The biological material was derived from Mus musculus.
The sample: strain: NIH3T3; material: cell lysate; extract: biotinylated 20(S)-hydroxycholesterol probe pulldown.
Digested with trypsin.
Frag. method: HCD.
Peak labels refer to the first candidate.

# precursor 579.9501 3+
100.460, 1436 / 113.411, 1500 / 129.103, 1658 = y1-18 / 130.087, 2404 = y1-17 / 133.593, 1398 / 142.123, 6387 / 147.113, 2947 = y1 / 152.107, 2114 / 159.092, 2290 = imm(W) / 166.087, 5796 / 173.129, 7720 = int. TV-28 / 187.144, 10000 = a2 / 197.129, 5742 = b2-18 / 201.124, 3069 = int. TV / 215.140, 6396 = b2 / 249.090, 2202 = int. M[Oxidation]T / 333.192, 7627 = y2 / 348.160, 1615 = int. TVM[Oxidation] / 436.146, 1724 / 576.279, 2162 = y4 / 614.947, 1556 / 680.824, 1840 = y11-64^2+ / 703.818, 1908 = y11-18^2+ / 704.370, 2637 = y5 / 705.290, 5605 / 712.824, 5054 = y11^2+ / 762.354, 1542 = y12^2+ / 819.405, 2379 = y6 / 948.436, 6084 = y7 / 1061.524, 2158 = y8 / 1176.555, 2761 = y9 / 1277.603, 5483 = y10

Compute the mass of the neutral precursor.
1736.828 Da, calculated as (m/z − 1.00728) × 3.

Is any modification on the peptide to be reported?
Modified: yes (oxidation on M4).

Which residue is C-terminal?
Lysine [K].

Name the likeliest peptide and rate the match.
#1 LTVM[Oxidation]TDLEDKNEWK (secure, 99%)